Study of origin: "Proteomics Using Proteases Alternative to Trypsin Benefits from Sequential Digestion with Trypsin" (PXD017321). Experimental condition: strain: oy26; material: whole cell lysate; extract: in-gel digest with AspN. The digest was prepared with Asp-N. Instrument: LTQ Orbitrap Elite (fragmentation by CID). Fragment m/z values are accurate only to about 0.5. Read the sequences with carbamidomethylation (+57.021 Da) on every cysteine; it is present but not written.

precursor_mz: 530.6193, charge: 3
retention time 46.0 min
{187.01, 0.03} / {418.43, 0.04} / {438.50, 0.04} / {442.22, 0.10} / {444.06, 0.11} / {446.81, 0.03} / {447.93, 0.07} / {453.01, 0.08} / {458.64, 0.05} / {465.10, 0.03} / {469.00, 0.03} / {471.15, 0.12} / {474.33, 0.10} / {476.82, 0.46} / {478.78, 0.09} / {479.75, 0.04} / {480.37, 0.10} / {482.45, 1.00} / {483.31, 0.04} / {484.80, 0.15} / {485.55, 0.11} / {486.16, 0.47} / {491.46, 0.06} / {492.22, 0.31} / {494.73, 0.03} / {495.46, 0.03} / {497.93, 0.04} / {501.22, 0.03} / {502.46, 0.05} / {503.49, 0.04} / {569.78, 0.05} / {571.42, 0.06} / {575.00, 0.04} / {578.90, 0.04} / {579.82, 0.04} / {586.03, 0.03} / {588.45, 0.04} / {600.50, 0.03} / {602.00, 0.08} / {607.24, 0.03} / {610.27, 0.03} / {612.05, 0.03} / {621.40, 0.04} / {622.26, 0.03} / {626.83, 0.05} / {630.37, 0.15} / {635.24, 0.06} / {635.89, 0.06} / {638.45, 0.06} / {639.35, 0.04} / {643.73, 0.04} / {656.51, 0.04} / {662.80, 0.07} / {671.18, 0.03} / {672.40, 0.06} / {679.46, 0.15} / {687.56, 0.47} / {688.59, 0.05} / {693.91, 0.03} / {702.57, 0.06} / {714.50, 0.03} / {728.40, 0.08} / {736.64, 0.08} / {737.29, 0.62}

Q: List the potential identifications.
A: DAQGRKMSKSLGNVV
Posterior probability: 0.99

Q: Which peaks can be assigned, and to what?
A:
mz,ion
737.29,b14++
687.56,b13++
630.37,b12++
588.45,y6
501.22,y5
187.01,b2